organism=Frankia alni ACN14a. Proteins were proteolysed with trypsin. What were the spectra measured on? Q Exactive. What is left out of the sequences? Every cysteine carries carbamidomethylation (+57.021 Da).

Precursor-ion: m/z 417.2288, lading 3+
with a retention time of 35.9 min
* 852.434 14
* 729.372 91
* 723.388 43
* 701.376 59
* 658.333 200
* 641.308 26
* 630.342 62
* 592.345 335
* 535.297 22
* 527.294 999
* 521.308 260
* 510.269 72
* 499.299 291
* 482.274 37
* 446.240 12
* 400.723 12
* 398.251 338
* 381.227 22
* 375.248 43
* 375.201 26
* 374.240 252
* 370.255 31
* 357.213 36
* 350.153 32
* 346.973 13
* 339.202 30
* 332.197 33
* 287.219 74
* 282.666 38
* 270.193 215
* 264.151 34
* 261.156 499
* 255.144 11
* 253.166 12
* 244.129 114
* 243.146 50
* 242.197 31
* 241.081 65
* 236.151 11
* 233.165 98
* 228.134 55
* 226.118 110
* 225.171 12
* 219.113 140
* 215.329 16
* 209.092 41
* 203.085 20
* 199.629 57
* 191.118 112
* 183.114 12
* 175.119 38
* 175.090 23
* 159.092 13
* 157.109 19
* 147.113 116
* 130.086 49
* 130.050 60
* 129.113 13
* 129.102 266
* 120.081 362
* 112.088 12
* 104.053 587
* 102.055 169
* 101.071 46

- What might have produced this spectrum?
  RLQEMAFLNK
How sure: 99%

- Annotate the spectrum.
  101.07 Q immonium | 102.06 E immonium | 104.05 M immonium | 112.09 R-NH3 immonium | 120.08 F immonium | 129.10 y1-H2O | 129.11 a1 | 130.09 y1-NH3 | 147.11 y1 | 175.09 int(MA-CO) | 191.12 b3-NH3++ | 199.63 b3++ | 203.09 int(MA) | 219.11 int(AF) | 228.13 int(LN) | 242.20 a2 | 243.15 y2-H2O | 244.13 y2-NH3 | 253.17 b2-NH3 | 255.14 b4-H2O++ | 261.16 y2 | 264.15 b4++ | 270.19 b2 | 332.20 int(AFL) | 350.15 int(MAF) | 357.21 y3-NH3 | 370.26 a3 | 374.24 y3 | 375.20 int(FLN) | 381.23 b3-NH3 | 398.25 b3 | 446.24 int(AFLN) | 499.30 a4 | 510.27 b4-NH3 | 521.31 y4 | 527.29 b4 | 592.35 y5 | 630.34 a5 | 641.31 b5-NH3 | 658.33 b5 | 701.38 a6 | 723.39 y6 | 729.37 b6 | 852.43 y7

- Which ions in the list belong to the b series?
  b2, b3, b4, b5 and b6.

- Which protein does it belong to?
  DNA gyrase subunit B (gyrB, Q0RUP2), residues 198 to 207.